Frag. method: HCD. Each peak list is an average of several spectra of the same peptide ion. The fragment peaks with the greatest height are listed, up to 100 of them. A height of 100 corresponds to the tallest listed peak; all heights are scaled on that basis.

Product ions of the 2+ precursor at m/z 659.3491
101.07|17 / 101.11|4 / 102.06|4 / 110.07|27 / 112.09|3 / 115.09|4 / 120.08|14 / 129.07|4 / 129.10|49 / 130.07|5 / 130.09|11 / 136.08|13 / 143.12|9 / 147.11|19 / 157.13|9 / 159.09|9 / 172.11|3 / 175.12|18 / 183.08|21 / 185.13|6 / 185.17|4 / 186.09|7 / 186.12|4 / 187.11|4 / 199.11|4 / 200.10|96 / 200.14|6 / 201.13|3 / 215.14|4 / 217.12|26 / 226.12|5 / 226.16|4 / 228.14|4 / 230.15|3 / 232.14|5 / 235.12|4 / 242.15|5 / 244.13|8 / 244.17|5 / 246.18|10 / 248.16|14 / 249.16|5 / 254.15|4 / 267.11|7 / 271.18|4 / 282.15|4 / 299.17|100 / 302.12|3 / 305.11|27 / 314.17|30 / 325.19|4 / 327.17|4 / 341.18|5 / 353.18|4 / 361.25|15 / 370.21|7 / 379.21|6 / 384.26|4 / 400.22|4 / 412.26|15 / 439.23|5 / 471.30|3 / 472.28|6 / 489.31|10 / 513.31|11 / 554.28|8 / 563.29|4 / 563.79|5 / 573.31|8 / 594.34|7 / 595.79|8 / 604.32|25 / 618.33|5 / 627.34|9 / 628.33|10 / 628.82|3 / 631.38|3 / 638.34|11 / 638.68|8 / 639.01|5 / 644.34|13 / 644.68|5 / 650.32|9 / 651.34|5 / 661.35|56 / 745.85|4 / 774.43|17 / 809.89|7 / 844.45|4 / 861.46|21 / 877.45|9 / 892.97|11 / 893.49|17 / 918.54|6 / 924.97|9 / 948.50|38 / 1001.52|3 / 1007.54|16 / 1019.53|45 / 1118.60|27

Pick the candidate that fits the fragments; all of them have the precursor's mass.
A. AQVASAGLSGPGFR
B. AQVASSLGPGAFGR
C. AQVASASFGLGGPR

Answer: B (AQVASSLGPGAFGR).

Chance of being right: 0.99
Fragment annotation: 101.07 is immonium Q, 112.09 is immonium R-NH3, 120.08 is immonium F, 129.07 is internal GA, 172.11 is a2, 175.12 is y1, 183.08 is b2-NH3, 200.10 is b2, 200.14 is internal QV-CO, 201.13 is internal SL, 226.12 is internal PGA, 228.14 is internal QV, 232.14 is y2, 271.18 is a3, 282.15 is b3-NH3, 299.17 is b3, 325.19 is internal LGPG, 353.18 is b4-NH3, 370.21 is b4, 379.21 is y3, 439.23 is b5-H2O, 604.32 is y6, 661.35 is y7, 774.43 is y8, 861.46 is y9, 948.50 is y10, 1001.52 is y11-H2O, 1019.53 is y11, 1118.60 is y12